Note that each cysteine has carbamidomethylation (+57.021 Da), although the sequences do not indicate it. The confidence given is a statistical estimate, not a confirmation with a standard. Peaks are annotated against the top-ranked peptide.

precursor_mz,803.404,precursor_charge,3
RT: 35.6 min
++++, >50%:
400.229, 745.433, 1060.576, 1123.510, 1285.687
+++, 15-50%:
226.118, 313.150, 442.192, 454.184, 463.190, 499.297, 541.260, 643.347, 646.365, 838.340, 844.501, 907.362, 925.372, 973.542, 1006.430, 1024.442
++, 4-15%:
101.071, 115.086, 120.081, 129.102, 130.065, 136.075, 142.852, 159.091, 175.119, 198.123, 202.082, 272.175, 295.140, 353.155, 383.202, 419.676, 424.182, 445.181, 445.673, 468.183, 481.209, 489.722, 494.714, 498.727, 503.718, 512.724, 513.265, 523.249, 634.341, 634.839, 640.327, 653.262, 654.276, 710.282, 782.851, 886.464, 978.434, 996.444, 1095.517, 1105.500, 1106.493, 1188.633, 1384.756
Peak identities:
  175.12 y1+ +R
  400.23 y3+ +PQ
  499.30 y4+ +V
  646.37 y5+ +F
  745.43 y6+ +V
  844.50 y7+ +V
  973.54 y8+ +E
  1060.58 y9+ +S
  1188.63 y10+ +Q
  1285.69 y11+ +P
  643.35 y11++
  1384.76 y12+ +V
  353.16 b4+
  468.18 b5+ +N[Deamidated]
  653.26 b7+ +GQ
  710.28 b8+ +G
  838.34 b9+ +Q
  419.68 b9++
  925.37 b10+ +S
  463.19 b10++
  1024.44 b11+ +V
  512.72 b11++
  1123.51 b12+ +V
  782.85 b16++
  383.20 y3-NH3+
  634.34 y11-H2O++
  634.84 y11-NH3++
  907.36 b10-H2O+
  454.18 b10-H2O++
  1006.43 b11-H2O+
  503.72 b11-H2O++
  1105.50 b12-H2O+
  1106.49 b12-NH3+
  101.07 a2+
  996.44 a11+
  1095.52 a12+
  198.12 PQ-CO internal
  226.12 PQ internal
  295.14 PQS-H2O internal
  313.15 PQS internal
  442.19 PQSE internal
  541.26 PQSEV internal
  640.33 PQSEVV internal
  120.08 F immonium
Best candidate: AGSHN[Deamidated]GQGQSVVPQSEVVFVPQR
Assignment confidence: firm
Theoretical neutral mass: 2407.1880 Da
Explained intensity: 86%
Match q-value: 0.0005
Measured neutral mass: 2407.190 Da
Residues whose order the peaks leave open: A1-H4, G6-Q7, P21-Q22

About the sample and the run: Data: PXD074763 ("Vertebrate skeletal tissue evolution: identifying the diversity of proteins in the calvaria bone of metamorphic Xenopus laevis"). The sample was obtained from Xenopus laevis. For digestion, trypsin was used. Acquisition details: instrument Q Exactive HF-X, fragmentation HCD.